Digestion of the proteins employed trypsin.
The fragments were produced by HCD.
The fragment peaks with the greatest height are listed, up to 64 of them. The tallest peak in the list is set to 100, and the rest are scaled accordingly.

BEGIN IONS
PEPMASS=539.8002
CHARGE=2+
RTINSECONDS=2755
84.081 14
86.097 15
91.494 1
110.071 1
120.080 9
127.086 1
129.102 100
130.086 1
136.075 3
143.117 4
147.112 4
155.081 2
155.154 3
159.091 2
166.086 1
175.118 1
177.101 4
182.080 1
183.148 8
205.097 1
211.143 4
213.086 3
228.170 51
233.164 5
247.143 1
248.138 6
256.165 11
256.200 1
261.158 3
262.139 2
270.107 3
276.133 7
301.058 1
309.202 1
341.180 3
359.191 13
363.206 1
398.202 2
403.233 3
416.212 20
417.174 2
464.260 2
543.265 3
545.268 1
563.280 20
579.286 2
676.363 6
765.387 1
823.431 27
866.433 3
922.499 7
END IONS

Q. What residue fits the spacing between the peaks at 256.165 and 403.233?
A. It works out to 147.068, which fits phenylalanine (F) (residue mass 147.068).

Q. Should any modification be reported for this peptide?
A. Yes, modified as follows: carbamidomethylation on the N-terminus.

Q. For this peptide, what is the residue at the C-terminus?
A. Lysine, i.e. K.

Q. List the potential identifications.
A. [Carbamidomethyl]-VVFIFGPDK
Chance of being right: 90%
Other candidates: n/a

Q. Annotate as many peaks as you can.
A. K-NH3 immonium at 84.081; L/I immonium at 86.097; F immonium at 120.080; internal GP-CO at 127.086; a1 at 129.102; y1-NH3 at 130.086; y1 at 147.112; internal GP at 155.081; internal FG-CO at 177.101; internal FG at 205.097; internal PD at 213.086; a2 at 228.170; internal FI-CO at 233.164; internal VF at 247.143; b2 at 256.165; internal FI at 261.158; y2 at 262.139; internal GPD at 270.107; y3-H2O at 341.180; y3 at 359.191; y4-H2O at 398.202; b3 at 403.233; y4 at 416.212; internal FGPD at 417.174; y5-H2O at 545.268; y5 at 563.280; y6 at 676.363; y7 at 823.431; y8 at 922.499